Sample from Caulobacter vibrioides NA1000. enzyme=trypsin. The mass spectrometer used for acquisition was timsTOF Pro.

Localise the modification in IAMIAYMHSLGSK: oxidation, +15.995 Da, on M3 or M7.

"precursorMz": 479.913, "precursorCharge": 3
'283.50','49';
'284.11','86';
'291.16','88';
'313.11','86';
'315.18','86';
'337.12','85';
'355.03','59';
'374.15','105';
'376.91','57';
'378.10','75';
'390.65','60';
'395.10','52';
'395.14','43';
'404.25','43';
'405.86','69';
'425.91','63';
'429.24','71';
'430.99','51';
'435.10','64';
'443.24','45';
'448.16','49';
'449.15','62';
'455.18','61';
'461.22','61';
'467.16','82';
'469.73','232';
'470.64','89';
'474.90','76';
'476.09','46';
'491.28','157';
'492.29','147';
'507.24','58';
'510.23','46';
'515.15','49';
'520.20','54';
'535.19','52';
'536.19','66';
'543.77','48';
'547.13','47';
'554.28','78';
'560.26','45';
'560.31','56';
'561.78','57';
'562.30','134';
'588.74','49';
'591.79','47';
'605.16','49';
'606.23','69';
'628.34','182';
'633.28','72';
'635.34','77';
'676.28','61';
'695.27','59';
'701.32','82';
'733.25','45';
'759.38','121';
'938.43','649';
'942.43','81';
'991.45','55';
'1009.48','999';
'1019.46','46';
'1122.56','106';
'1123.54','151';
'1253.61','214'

M7 bears the modification, and the peptide is IAMIAYM[Oxidation]HSLGSK. On the basis of y8^2 at 469.73, y8 at 938.43 and y9 at 1009.48, the site that fits is M7, not M3.

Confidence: 0.99
Identified fragments: 291.16 y3; 404.25 y4; 491.28 y5; 628.34 y6; 938.43 y8; 469.73 y8^2; 1009.48 y9; 1122.56 y10; 561.78 y10^2; 1253.61 y11; 991.45 y9-H2O; 448.16 internal YM[Oxidation]H; 535.19 internal YM[Oxidation]HS